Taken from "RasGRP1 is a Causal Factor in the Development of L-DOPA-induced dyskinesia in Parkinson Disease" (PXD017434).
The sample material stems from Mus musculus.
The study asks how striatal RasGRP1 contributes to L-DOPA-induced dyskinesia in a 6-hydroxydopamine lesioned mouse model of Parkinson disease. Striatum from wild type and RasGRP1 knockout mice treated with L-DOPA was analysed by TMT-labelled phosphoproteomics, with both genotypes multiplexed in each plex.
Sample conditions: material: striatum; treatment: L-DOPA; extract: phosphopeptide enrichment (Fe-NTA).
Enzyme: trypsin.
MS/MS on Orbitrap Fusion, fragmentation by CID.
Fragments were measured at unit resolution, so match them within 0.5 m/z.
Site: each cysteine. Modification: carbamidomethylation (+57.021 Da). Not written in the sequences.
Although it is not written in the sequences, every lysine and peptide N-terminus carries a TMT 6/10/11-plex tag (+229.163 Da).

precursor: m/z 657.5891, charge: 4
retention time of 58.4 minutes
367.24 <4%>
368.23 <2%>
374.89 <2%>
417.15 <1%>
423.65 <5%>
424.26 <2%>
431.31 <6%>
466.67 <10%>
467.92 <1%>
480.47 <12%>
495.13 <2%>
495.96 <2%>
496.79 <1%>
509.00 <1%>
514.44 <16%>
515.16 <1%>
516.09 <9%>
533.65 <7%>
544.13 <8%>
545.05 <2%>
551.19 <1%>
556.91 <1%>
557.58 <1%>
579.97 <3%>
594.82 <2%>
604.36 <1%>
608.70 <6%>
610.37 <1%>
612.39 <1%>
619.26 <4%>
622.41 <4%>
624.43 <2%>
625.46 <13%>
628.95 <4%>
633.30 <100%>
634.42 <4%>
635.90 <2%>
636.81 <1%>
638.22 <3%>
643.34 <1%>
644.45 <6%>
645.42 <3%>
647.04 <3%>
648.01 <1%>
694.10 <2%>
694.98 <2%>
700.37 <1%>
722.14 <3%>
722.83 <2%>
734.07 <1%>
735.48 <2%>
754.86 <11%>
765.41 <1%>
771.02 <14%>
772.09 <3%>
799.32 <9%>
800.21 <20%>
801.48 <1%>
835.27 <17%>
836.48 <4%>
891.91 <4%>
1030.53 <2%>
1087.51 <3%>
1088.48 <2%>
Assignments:
579.97: y9²⁺
644.45: y10²⁺ +E
771.02: y13²⁺ +PGV
514.44: y13³⁺
799.32: y14²⁺ +G
835.27: y15²⁺ +A
367.24: b1 +H
423.65: b5²⁺
480.47: b6²⁺ +L
1030.53: b7 +A
516.09: b7²⁺
1087.51: b8 +G
374.89: b5-H3PO4²⁺
431.31: b6-H3PO4²⁺
466.67: b7-H3PO4²⁺
544.13: b9-H3PO4²⁺ or b8²⁺
754.86: b13-H2O²⁺ or y20³⁺
633.30: p-H3PO4⁴⁺
1088.48: b8 13C
Potential peptides: {"HPS[Phospho]SQLAGPGVEGGEGTQKPR": 0.55, "HPSS[Phospho]QLAGPGVEGGEGTQKPR": 0.40}
These differ only in where the modification sits.
Protein match: Proline-rich transmembrane protein 2 (Prrt2, E9PUL5); Taxon: Mus musculus